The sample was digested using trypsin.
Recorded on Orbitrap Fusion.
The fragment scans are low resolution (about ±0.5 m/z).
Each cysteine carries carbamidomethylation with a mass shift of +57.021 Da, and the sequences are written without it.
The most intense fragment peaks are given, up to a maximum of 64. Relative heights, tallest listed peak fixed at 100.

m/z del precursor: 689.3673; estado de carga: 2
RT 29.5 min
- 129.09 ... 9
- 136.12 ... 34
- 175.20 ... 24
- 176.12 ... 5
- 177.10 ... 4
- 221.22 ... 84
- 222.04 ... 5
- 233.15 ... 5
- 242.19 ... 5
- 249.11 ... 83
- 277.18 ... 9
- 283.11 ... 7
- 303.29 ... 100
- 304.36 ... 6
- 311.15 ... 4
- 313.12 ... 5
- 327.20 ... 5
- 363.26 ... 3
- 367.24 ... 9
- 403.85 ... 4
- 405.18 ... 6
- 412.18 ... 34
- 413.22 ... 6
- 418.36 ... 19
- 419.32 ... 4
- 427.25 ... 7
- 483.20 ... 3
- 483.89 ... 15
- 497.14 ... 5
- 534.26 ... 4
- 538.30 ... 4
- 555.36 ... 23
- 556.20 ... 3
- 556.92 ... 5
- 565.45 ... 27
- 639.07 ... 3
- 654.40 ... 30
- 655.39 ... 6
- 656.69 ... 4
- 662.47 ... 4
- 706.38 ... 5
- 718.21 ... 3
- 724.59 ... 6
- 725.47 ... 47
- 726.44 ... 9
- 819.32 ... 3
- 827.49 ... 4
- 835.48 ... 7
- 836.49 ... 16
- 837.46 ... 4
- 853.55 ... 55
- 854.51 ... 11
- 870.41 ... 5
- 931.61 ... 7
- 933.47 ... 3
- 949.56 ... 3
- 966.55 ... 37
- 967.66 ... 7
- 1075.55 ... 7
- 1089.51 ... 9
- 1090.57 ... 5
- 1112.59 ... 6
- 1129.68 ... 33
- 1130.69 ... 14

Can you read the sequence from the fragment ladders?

The 2+ precursor at m/z 689.3673 corresponds to a neutral mass of 1376.720 Da.

With water plus a proton (19.018) as the starting point, the y ladder from the C-terminus reads:
y1 175.20: +156.18 = R
y2 303.29: +128.09 = K/Q
y3 418.36: +115.07 = D
y4 555.36: +137.00 = H
y5 654.40: +99.04 = V
y6 725.47: +71.07 = A
y7 853.55: +128.08 = K/Q
y8 966.55: +113.00 = L/I
y9 1129.68: +163.13 = Y
Spacing between the final y ion and MH+: 248.05 = possibly F + T, or M(+15.99) + T (order not shown)

Reading the b ions from the N-terminus, with a proton (1.007) as the start:
b2 249.11: +248.10 = possibly F + T, or M(+15.99) + T (order not shown)
b3 412.18: +163.07 = Y
b? 1075.55: +663.37 = a stretch of undetermined residues
From the final b ion to the whole peptide (MH+ minus water): 284.17 = possibly F + H, or H + M(+15.99), or K/Q + R (order not shown)

Putting the steps together: <248.10>YL(K/Q)AVHD(K/Q)R. This is not a full sequence. L = Leu or Ile.

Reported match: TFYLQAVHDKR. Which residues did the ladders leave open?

- TF: calculated 248.116, observed 248.10
Peptide mass: 1376.720 Da (calculated).

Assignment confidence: 99%
Interpreted peaks: {"175.20": "y(1)", "303.29": "y(2)", "418.36": "y(3)", "555.36": "y(4)", "654.40": "y(5)", "725.47": "y(6)", "363.26": "y(6)++", "853.55": "y(7)", "427.25": "y(7)++", "966.55": "y(8)", "483.89": "y(8)++", "1129.68": "y(9)", "565.45": "y(9)++", "639.07": "y(10)++", "249.11": "b(2)", "412.18": "b(3)", "1075.55": "b(9)", "835.48": "y(7)-H2O", "836.49": "y(7)-NH3", "949.56": "y(8)-NH3", "1112.59": "y(9)-NH3", "706.38": "b(6)-H2O", "221.22": "a(2)", "136.12": "Imm-Y", "413.22": "b(3) 13C", "419.32": "y(3) 13C", "556.20": "y(4) 13C", "655.39": "y(5) 13C", "726.44": "y(6) 13C", "837.46": "y(7)-NH3 13C", "854.51": "y(7) 13C", "967.66": "y(8) 13C", "1130.69": "y(9) 13C"}